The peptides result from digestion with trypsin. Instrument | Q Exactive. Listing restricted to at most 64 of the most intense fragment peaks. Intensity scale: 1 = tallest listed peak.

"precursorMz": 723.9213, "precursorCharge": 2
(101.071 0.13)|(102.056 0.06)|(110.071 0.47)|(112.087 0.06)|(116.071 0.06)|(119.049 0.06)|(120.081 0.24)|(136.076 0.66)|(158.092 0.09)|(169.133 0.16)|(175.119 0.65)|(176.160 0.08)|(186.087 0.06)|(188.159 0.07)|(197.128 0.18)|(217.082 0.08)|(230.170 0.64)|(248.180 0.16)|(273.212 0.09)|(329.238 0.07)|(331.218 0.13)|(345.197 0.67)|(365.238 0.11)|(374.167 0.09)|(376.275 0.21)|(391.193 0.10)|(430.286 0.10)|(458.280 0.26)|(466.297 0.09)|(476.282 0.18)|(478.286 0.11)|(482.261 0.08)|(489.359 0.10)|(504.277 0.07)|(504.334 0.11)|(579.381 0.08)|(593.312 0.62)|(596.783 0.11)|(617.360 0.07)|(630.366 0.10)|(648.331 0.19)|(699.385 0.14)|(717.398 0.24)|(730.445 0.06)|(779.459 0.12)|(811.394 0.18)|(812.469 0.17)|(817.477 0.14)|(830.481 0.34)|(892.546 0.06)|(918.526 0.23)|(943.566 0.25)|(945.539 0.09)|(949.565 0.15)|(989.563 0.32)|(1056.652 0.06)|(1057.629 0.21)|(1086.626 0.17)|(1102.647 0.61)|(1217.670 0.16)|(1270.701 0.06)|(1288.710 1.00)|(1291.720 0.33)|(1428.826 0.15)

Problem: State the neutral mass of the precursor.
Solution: 1445.828 Da, where the mass equals 2 times (m/z − 1.00728).

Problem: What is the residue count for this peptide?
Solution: Number of residues: 11.

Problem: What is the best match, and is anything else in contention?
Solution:
1. (tmt)-DLATSLIISER, probability 99%

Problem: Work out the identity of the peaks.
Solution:
immonium E	102.056
immonium R-17	112.087
y1-17	158.092
y1	175.119
cleaved tag	230.170
b1	345.197
y3-17	374.167
y3	391.193
a2	430.286
b2	458.280
y4	504.277
y5	617.360
b4	630.366
b5-18	699.385
b5	717.398
y6	730.445
b6-18	812.469
y7	817.477
b6	830.481
y8	918.526
b7	943.566
y9	989.563
b8	1056.652
y10	1102.647

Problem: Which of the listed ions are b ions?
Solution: b1, b2, b4, b5, b6, b7 and b8.

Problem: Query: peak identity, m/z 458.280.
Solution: m/z 458.280, ion b2, the first 2 residues (DL), charge 1+.

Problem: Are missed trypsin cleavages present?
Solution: No.

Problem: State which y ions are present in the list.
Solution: y1, y3, y4, y5, y6, y7, y8, y9 and y10.